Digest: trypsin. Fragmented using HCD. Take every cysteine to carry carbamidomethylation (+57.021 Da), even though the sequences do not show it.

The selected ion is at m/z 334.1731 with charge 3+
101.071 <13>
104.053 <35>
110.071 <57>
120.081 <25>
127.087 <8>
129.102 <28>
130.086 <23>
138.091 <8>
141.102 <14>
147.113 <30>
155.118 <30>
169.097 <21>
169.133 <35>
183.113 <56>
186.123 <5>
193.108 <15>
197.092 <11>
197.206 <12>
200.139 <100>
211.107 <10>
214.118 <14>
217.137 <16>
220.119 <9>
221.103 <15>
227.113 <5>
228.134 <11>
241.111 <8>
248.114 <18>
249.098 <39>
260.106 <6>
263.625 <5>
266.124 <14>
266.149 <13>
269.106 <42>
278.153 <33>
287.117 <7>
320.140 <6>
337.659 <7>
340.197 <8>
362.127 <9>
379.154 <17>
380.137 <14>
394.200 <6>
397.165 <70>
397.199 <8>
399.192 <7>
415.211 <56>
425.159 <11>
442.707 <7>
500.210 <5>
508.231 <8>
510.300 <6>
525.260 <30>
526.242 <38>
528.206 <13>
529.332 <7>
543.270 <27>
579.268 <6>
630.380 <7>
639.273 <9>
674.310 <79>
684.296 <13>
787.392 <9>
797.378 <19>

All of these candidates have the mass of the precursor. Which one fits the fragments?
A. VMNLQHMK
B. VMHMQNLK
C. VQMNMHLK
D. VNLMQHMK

The answer is D.

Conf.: secure
Peak labels:
| m/z | ion |
|---|---|
| 101.07 | imm Q |
| 104.05 | imm M |
| 110.07 | imm H |
| 129.10 | y1-H2O |
| 130.09 | y1-NH3 |
| 147.11 | y1 |
| 186.12 | a2 |
| 197.09 | b2-NH3 |
| 214.12 | b2 |
| 263.63 | y4-NH3++ |
| 278.15 | y2 |
| 337.66 | y5++ |
| 394.20 | y6++ |
| 397.17 | internal MQH |
| 397.20 | y3-H2O |
| 415.21 | y3 |
| 442.71 | y7-NH3++ |
| 525.26 | y4-H2O |
| 526.24 | y4-NH3 |
| 528.21 | internal MQHM |
| 543.27 | y4 |
| 674.31 | y5 |
| 787.39 | y6 |